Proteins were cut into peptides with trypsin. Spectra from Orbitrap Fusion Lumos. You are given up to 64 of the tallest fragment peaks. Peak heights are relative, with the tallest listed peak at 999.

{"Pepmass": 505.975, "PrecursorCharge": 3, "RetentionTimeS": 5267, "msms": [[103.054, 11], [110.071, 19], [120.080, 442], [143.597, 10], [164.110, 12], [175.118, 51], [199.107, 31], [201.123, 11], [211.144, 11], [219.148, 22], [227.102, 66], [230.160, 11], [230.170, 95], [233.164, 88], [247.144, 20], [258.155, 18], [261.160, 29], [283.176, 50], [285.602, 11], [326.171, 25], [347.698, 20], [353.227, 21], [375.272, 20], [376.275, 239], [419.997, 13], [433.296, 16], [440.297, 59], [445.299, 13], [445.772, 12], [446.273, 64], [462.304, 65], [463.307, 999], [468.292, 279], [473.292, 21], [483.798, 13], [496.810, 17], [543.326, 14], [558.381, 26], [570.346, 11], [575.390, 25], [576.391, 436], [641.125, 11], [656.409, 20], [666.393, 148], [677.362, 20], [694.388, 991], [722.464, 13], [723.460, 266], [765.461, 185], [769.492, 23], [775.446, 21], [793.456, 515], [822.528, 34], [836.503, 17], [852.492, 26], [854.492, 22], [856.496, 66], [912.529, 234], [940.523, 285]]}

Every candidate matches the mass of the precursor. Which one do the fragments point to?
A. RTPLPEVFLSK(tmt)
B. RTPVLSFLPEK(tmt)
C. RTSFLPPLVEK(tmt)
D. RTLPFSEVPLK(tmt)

A, which is RTPLPEVFLSK(tmt).

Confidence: 0.99
Identified fragments:
ion	m/z
y2	463.31
b6	694.39
b7	793.46
imm(F)	120.08
y3	576.39
b8	940.52
b4	468.29
y4	723.46
y1	376.28
a8	912.53
a7	765.46
a6	666.39
tag ion	230.17
int(FL-CO)	233.16
int(PE)	227.10
a4	440.30
b5++	283.18
y5	822.53
int(TP)	199.11
int(FL)	261.16
y3-H2O	558.38
int(PEV)	326.17
int(VF-CO)	219.15
y4-H2O++	353.23
b7-H2O	775.45
b6++	347.70
int(VF)	247.14
b6-NH3	677.36
b2	258.16
y2-H2O	445.30
int(LS)	201.12
a2	230.16
int(PL)	211.14